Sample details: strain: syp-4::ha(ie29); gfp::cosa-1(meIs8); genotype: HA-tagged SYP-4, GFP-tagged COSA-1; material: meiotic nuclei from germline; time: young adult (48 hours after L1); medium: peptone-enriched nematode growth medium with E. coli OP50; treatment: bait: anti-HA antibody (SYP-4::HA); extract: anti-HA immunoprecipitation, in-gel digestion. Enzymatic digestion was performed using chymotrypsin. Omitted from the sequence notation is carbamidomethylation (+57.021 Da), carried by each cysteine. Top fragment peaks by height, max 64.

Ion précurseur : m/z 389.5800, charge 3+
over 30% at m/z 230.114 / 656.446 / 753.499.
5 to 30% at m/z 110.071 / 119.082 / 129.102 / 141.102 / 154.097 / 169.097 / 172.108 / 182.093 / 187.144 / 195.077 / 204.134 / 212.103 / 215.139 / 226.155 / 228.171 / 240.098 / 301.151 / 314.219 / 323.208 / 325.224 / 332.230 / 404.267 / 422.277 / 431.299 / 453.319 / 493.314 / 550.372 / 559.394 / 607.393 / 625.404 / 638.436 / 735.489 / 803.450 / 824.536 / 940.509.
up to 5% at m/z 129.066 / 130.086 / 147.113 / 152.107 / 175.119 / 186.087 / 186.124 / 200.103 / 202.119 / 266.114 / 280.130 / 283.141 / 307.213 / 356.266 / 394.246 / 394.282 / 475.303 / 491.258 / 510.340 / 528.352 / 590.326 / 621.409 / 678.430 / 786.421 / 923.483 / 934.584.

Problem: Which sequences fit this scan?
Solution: ITQAPPKVKGK
Posterior probability: 99%

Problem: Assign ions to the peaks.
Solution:
147.11,y1
204.13,y2
332.23,y3
431.30,y4
559.39,y5
656.45,y6
753.50,y7
824.54,y8
215.14,b2
129.10,y1-H2O
130.09,y1-NH3
186.12,y2-H2O
314.22,y3-H2O
590.33,b6-H2O
187.14,a2
283.14,TQA-H2O internal
301.15,TQA internal
323.21,PPK internal
325.22,PKV internal
356.27,KVK internal
394.25,APPK internal
422.28,PPKV internal
453.32,PKVK internal
510.34,PKVKG internal
550.37,PPKVK internal
607.39,PPKVKG internal

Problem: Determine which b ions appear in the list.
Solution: b2.

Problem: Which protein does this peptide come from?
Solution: Nop domain-containing protein (nol-58, O45012), residues 345 to 355.